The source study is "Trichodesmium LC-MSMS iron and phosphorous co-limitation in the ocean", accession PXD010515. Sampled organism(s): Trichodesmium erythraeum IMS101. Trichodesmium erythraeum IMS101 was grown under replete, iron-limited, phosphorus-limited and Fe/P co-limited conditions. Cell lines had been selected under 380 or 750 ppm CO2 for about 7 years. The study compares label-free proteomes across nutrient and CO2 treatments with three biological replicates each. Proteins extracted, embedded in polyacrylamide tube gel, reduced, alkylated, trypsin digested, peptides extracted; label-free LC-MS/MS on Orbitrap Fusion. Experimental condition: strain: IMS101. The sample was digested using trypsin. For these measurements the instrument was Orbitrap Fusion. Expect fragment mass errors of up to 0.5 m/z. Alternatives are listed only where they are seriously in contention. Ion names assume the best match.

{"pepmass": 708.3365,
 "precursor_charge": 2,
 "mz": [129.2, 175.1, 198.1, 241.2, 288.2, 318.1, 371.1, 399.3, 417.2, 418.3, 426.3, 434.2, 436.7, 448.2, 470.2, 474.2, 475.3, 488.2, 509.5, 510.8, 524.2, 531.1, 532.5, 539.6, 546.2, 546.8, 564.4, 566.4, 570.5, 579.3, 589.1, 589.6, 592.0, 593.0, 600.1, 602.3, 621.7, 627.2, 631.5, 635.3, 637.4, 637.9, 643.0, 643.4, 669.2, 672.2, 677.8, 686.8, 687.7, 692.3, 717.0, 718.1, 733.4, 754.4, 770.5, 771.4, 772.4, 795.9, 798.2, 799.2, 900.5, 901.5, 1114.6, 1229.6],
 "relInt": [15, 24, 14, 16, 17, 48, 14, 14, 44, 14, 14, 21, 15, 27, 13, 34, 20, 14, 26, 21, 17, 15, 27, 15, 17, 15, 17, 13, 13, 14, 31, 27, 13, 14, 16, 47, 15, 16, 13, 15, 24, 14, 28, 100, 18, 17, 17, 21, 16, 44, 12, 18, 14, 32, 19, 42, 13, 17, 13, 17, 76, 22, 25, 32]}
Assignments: 175.1: y1 +R | 288.2: y2 +I | 546.2: y4 +EE | 643.4: y5 +P | 771.4: y6 +Q | 900.5: y7 +E | 1114.6: y9 +DV | 1229.6: y10 +D | 754.4: y6-NH3 | 627.2: b6-H2O | 488.2: a5 | 399.3: b4-H2O or y3-H2O | 417.2: b4 or y3 | 772.4: y6+i | 901.5: y7+i
Likeliest peptide: VSDDVEQPEEIR
How sure: firm
Modified residues: none | Molecular formula: C58H94N16O25 | Mass error: +0.6 ppm | Matched intensity: 34% | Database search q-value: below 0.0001 | Protein's organism: Trichodesmium erythraeum | Neutral mass: 1414.658 Da | Order not shown by the fragments: V1-S2, D4-V5